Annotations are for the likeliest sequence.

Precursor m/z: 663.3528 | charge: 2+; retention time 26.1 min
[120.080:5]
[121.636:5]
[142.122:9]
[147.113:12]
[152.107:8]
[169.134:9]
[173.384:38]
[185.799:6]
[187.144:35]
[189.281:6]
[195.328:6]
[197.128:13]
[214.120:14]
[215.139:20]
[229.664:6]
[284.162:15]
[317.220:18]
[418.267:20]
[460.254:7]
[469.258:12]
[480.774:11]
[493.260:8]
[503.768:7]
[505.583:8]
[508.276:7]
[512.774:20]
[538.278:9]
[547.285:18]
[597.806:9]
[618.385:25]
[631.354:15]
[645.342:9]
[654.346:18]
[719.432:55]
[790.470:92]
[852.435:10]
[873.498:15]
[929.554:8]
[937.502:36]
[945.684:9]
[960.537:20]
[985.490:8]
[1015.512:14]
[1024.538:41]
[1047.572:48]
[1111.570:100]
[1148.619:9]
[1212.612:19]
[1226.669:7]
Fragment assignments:
1111.570  y11
790.470  y8
719.432  y7
1047.572  y11-CH4SO
1024.538  y10
937.502  y9
187.144  a2
618.385  y6
215.139  b2
512.774  y10++
960.537  y10-CH4SO
418.267  y4
1212.612  y12
547.285  y11-H2O++
654.346  prec-H2O++
317.220  y3
284.162  b3-H2O
631.354  prec-CH4SO++
197.128  b2-H2O
147.113  y1
469.258  y9++
480.774  y10-CH4SO++
1148.619  y12-CH4SO
597.806  y12-H2O++
503.768  y10-H2O++
460.254  y9-H2O++
Likeliest peptide: LTSSM[Oxidation]ATSLTGLK
Conf.: confident
Theoretical neutral mass: 1324.6908 Da
Error: +0.2 ppm
Stretches of unproven order: S8-L9, G11-L12

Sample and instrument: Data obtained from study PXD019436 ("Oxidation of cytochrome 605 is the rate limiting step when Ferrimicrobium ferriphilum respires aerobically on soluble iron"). Sample species: Ferrimicrobium acidiphilum DSM 19497. Recorded for this sample: strain: DSM 19497; material: cells. Protease used: trypsin. Mass spectrometer: Orbitrap Fusion. Fragmentation method: HCD.